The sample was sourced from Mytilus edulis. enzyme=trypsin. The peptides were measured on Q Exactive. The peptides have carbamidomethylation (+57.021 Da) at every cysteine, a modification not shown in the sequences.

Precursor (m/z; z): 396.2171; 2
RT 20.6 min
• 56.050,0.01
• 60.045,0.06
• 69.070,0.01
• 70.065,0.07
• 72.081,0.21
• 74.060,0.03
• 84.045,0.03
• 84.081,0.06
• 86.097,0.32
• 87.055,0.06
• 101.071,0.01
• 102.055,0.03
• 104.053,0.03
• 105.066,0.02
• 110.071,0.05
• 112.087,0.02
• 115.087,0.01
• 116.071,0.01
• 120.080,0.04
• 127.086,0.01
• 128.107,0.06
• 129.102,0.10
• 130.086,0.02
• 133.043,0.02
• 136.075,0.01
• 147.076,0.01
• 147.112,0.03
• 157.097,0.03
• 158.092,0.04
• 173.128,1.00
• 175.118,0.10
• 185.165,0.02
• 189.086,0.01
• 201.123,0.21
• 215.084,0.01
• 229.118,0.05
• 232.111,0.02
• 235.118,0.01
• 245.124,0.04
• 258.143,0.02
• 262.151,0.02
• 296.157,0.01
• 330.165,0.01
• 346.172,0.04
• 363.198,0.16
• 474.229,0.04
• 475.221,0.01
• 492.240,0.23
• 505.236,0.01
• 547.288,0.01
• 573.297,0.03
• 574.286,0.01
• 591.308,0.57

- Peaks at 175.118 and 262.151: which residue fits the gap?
  The peaks are 87.033 apart, matching serine (S) with residue mass 87.032.

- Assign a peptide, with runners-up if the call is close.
  SIVETSR
Certainty: 98%

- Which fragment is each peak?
  173.128 (a2), 591.308 (y5), 86.097 (Imm-L/I), 492.240 (y4), 72.081 (Imm-V), 201.123 (b2), 363.198 (y3), 175.118 (y1), 60.045 (a1), 229.118 (VE internal), 474.229 (y4-H2O), 245.124 (y2-NH3), 346.172 (y3-NH3), 158.092 (y1-NH3), 74.060 (Imm-T), 84.045 (Imm-E-H2O), 573.297 (y5-H2O), 102.055 (Imm-E), 262.151 (y2), 112.087 (Imm-R-NH3), 330.165 (VET internal), 574.286 (y5-NH3), 189.086 (TS internal), 296.157 (y5++)

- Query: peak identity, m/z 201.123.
  m/z: 201.123 | Ion: b2 | Description: the first 2 residues (SI), charge 1+

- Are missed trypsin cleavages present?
  None.

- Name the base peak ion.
  m/z 173.128, ion a2, the first 2 residues (SI), charge 1+, minus CO.